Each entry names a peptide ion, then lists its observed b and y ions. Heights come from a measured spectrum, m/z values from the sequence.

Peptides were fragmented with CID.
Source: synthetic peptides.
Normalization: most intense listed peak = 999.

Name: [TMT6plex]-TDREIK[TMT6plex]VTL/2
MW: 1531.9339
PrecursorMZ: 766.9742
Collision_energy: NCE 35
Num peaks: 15
331.218 30 b_1
446.245 300 b_2
544.355 999 y_7^2+
601.369 669 b_6^2+
602.346 160 b_3
650.903 739 b_7^2+
689.476 310 y_4
701.427 929 b_8^2+
731.389 130 b_4
802.560 160 y_5
844.473 80 b_5
931.603 150 y_6
1087.704 270 y_7
1201.730 10 b_6
1202.731 30 y_8

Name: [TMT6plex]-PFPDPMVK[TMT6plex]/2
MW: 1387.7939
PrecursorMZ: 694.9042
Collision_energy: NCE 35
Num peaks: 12
376.276 210 y_1
458.262 40 y_6^2+
474.291 210 b_2
475.344 110 y_2
571.344 20 b_3
606.385 30 y_3
703.437 999 y_4
818.464 20 y_5
914.464 30 b_6
915.517 240 y_6
1013.533 70 b_7
1062.586 20 y_7

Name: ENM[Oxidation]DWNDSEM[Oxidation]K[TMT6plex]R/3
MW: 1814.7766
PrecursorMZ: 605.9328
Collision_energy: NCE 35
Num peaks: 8
340.210 42 y_3^2+
404.731 42 y_4^2+
448.247 141 y_5^2+
506.155 239 b_4
562.782 999 y_7^2+
655.822 253 y_8^2+
713.335 295 y_9^2+
786.853 56 y_10^2+

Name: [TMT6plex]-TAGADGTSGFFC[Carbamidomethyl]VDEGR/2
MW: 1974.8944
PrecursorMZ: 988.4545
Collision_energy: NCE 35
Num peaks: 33
331.218 60 b_1
361.183 200 y_3
402.255 90 b_2
459.276 90 b_3
476.210 50 y_4
530.314 110 b_4
575.278 20 y_5
587.253 20 y_10^2+
645.341 949 b_5
702.362 40 b_6
735.309 40 y_6
759.320 30 y_14^2+
803.410 60 b_7
823.349 10 y_16^2+
882.377 80 y_7
890.442 40 b_8
947.463 80 b_9
1029.446 40 y_8
1086.467 80 y_9
1094.532 100 b_10
1173.499 90 y_10
1241.600 110 b_11
1274.547 40 y_11
1331.568 999 y_12
1401.631 40 b_12
1446.595 90 y_13
1500.699 40 b_13
1517.633 40 y_14
1574.654 70 y_15
1615.726 240 b_14
1645.691 40 y_16
1744.769 60 b_15
1801.790 20 b_16

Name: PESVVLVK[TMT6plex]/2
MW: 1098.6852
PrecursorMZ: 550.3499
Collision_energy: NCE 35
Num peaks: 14
227.103 80 b_2
314.135 70 b_3
344.252 10 y_4^2+
376.276 539 y_1
413.203 120 b_4
475.344 500 y_2
501.823 10 y_7^2+
512.271 999 b_5
588.428 509 y_3
625.356 270 b_6
687.497 310 y_4
724.424 180 b_7
786.565 40 y_5
873.597 100 y_6

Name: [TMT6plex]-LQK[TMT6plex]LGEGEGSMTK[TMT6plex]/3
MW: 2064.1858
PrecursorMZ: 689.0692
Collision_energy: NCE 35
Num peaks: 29
343.254 40 b_1
376.276 100 y_1
414.789 200 b_3^2+
471.313 260 b_2
477.323 130 y_2
499.842 110 b_5^2+
534.266 20 y_8^2+
562.776 80 y_9^2+
564.363 390 b_6^2+
592.874 270 b_7^2+
608.364 130 y_3
619.318 20 y_10^2+
657.395 999 b_8^2+
695.396 60 y_4
729.422 70 b_10^2+
752.417 320 y_5
794.942 90 b_11^2+
797.947 160 y_11^2+
828.571 20 b_3
845.466 70 b_12^2+
861.977 260 y_12^2+
881.460 40 y_6
938.481 250 y_7
941.655 30 b_4
1067.524 40 y_8
1124.546 90 y_9
1127.719 10 b_6
1370.804 20 b_9
1588.877 10 b_11